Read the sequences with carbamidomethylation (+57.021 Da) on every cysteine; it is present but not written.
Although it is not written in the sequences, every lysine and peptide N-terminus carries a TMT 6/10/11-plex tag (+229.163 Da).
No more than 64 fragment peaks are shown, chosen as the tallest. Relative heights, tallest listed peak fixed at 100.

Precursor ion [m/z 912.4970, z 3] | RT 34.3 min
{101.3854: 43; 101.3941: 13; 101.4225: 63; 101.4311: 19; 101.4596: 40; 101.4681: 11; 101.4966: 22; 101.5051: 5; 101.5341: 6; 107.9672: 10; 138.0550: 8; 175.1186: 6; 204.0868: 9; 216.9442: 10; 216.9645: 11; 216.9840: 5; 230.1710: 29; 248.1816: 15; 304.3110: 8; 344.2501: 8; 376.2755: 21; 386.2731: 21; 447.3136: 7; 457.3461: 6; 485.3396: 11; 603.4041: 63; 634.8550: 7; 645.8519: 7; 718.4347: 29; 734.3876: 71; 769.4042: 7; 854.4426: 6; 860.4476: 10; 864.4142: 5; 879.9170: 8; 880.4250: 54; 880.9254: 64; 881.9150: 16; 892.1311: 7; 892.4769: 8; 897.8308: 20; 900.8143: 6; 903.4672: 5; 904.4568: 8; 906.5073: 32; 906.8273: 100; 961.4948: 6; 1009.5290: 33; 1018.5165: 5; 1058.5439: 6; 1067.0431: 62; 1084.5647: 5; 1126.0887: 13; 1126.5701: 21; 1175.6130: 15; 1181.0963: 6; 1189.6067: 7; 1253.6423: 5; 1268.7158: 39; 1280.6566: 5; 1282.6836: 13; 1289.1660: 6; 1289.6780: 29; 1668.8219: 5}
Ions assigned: 230.17 is cleaved tag, 376.28 is y1, 386.27 is b1, 447.31 is y2, 457.35 is a2, 485.34 is b2, 603.40 is y4, 634.86 is b10^2, 718.43 is y5, 734.39 is y12^2, 906.51 is parent-18^3, 906.83 is parent-17^3, 1009.53 is b17^2, 1058.54 is b18-17^2, 1067.04 is b18^2, 1126.09 is y20^2, 1175.61 is y21^2, 1268.72 is b10
Candidate peptides:
1) RVPVVTQGSDAQALTQDDGVAK, carrying a sodium ion in place of a proton (+21.982 Da) at an undetermined site - possible
Neutral mass: 2734.469 Da

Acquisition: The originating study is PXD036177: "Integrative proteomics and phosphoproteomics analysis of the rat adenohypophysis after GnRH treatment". Organism of origin: Rattus norvegicus. Recorded for this sample: material: adenohypophysis; multiplexed conditions: negative control and GnRH (gonadorelin) treated. Proteins were digested with trypsin. MS2 spectra: HCD, acquired on Q Exactive HF.